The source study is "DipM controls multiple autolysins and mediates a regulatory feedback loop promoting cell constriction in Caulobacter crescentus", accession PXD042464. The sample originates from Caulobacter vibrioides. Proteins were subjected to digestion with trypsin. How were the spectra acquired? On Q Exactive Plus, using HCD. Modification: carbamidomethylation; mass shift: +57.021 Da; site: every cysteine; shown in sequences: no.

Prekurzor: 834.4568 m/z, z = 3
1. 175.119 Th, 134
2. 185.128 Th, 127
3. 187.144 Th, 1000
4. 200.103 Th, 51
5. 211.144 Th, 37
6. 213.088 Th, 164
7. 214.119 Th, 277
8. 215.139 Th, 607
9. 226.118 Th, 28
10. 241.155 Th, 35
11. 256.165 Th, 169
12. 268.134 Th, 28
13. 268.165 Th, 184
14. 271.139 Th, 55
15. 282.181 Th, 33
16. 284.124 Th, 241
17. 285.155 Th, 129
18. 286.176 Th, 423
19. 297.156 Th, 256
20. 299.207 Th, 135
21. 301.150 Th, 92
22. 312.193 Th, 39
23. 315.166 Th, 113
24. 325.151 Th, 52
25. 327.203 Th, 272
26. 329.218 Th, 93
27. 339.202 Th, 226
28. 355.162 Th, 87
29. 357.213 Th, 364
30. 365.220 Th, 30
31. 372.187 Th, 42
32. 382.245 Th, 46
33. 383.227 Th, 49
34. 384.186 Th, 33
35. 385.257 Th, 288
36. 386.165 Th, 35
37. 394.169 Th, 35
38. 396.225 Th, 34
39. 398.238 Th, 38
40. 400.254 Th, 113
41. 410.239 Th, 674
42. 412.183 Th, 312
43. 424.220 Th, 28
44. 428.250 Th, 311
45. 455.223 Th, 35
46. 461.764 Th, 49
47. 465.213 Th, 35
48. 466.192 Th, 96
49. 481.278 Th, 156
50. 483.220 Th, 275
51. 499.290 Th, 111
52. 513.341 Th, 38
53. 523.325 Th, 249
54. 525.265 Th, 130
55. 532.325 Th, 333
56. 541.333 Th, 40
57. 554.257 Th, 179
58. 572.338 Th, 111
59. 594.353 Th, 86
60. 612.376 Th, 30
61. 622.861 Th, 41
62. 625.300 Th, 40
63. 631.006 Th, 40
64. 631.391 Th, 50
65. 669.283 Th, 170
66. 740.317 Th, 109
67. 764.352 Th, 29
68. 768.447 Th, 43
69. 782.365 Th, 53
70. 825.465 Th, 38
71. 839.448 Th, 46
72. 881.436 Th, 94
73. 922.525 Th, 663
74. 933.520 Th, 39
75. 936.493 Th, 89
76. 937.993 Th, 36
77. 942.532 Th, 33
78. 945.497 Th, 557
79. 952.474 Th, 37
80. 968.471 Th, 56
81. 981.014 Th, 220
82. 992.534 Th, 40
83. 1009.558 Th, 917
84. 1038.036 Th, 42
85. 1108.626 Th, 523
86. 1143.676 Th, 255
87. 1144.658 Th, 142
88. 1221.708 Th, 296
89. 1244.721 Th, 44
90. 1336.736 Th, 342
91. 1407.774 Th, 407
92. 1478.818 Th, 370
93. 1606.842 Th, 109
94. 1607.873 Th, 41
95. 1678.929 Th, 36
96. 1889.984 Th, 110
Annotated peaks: {"175.119": "y1", "385.257": "y3", "532.325": "y4", "631.391": "y5", "768.447": "y6", "825.465": "y7", "922.525": "y8", "461.764": "y8++", "1009.558": "y9", "1108.626": "y10", "1221.708": "y11", "1336.736": "y12", "1407.774": "y13", "1478.818": "y14", "839.448": "y16++", "1889.984": "y18", "945.497": "y18++", "981.014": "y19++", "215.139": "b2", "286.176": "b3", "357.213": "b4", "428.250": "b5", "541.333": "b6", "612.376": "b7", "992.534": "y9-NH3", "936.493": "y18-H2O++", "268.165": "b3-H2O", "339.202": "b4-H2O", "410.239": "b5-H2O", "523.325": "b6-H2O", "187.144": "a2", "329.218": "a4", "400.254": "a5", "513.341": "a6", "185.128": "IA internal", "200.103": "AQ internal", "211.144": "PL internal", "213.088": "PD internal", "214.119": "AAA internal", "256.165": "IAA internal", "271.139": "AQA internal", "282.181": "IAP internal", "284.124": "APD internal", "327.203": "IAAA internal", "355.162": "APDA internal", "386.165": "DAQA internal", "412.183": "PDAQ internal", "483.220": "PDAQA internal", "554.257": "PDAQAA internal"}
Rank 1: TIAAAIAPDAQAADLVSPGHVFPLR
How sure: secure, 99%
Runners-up: none close
Mods: none | Chemical formula: C113H181N31O33 | Monoisotopic mass: 2500.3438 Da | Precursor mass error: +1.9 ppm | Intensity explained: 78% | Cleavages seen: 20 of 24 | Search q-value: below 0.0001 | Measured neutral mass: 2500.349 Da | Stretches of unproven order: T1-I2, P8-D9, A10-Q11, P23-L24